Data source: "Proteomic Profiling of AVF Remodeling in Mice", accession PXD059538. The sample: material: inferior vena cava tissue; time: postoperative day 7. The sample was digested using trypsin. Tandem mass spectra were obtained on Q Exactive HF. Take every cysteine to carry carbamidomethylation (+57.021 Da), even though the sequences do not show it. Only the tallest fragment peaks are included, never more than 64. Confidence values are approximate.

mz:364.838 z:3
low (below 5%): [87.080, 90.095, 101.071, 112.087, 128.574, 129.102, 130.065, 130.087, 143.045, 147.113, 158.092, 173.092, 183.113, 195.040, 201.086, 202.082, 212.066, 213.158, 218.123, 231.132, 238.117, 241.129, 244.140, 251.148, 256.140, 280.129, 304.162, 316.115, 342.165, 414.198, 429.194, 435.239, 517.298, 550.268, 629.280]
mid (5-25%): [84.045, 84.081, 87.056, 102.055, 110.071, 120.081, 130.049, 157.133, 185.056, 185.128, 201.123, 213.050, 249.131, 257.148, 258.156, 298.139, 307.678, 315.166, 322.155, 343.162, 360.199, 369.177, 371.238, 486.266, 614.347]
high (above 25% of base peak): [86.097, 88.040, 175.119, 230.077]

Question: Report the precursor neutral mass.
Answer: Computed: 1091.492 Da. Method: (m/z − 1.00728) × 3.

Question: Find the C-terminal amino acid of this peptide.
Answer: Arginine (R)

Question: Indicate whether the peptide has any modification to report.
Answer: Yes. Modification entry: oxidation on M8.

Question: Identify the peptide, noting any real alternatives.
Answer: DNLAEDIM(+15.99)R [confident, 99%]

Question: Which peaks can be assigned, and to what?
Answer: 84.045 = imm. E-H2O, 86.097 = imm. L/I, 87.056 = imm. N, 88.040 = a1, 102.055 = imm. E, 112.087 = imm. R-NH3, 157.133 = int(LA-CO), 158.092 = y1-NH3, 173.092 = int(AE-CO), 175.119 = y1, 185.128 = int(LA), 201.086 = int(AE), 202.082 = a2, 212.066 = b2-H2O, 213.050 = b2-NH3, 218.123 = y3++, 230.077 = b2, 258.156 = y2-CH4SO, 315.166 = a3, 316.115 = int(AED), 322.155 = y2, 343.162 = b3, 371.238 = y3-CH4SO, 414.198 = b4, 435.239 = y3, 486.266 = y4-CH4SO, 550.268 = y4

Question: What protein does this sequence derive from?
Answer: Vimentin (Vim, P20152), residues 176 to 184.

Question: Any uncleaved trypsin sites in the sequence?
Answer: Zero missed sites.

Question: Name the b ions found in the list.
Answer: b2, b3 and b4.

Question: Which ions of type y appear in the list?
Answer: y1, y2, y3 and y4.